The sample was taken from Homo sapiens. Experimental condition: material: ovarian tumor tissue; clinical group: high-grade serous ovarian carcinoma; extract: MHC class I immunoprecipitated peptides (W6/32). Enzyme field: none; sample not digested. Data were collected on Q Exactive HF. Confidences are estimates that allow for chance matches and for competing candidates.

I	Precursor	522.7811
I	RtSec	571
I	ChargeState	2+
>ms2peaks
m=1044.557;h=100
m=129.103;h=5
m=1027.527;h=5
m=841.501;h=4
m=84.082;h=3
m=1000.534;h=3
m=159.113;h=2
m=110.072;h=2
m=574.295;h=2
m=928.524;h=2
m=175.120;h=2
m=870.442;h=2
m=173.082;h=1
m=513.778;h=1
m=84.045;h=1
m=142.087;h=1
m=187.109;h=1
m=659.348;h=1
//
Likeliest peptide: SVQRSTPNR
Posterior probability: 0.90
PTMs: none
Calculated mass: 1043.5472 Da
Source protein: Calmodulin-regulated spectrin-associated protein 2 (CAMSAP2, Q08AD1)
Position in protein: 449-457
Taxon: Homo sapiens
Stretches of unproven order: S1-V2, Q3-R4, S5-T6, P7-N8
Fragment assignments: 1044.557 [p], 159.113 [a2], 574.295 [y5], 175.120 [y1], 870.442 [b8], 513.778 [p-H2O(2+)], 84.045 [immonium Q-NH3], 187.109 [b2], 659.348 [b6]